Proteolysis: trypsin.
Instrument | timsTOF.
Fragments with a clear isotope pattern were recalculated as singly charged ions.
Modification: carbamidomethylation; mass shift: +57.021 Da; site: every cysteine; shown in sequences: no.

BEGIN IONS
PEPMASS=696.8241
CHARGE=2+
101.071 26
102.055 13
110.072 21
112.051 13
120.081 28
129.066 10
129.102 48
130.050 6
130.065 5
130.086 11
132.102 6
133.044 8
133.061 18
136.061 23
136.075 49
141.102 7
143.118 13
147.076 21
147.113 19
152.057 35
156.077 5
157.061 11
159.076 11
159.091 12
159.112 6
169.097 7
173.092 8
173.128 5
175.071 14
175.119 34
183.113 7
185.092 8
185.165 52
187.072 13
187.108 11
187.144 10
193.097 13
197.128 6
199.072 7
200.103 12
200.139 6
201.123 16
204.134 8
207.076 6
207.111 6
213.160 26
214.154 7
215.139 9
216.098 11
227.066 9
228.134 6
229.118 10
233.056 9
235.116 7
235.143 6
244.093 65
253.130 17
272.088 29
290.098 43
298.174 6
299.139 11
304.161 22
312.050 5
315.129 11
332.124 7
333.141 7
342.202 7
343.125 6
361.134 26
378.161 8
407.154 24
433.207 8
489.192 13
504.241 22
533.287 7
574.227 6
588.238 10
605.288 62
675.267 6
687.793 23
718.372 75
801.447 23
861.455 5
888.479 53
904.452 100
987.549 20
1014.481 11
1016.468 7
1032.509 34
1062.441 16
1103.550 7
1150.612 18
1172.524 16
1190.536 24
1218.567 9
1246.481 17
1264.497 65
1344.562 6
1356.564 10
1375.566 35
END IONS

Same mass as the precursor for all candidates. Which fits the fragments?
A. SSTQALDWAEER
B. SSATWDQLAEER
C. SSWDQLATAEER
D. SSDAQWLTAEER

Select D (SSDAQWLTAEER). Ion matches (b and y): 6 for A, 6 for B, 8 for C and 15 for D.

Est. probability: 99%
Fragment ions: imm Q 101.07, imm E 102.06, a2 147.08, b2-H2O 157.06, imm W 159.09, b2 175.07, y1 175.12, b3-H2O 272.09, b3 290.10, y2 304.16, DAQ internal 315.13, a4 333.14, b4-H2O 343.13, b4 361.13, y3 433.21, b5 489.19, y4 504.24, y5 605.29, b6 675.27, y6 718.37, y7 904.45, y8 1032.51, y9 1103.55, y10 1218.57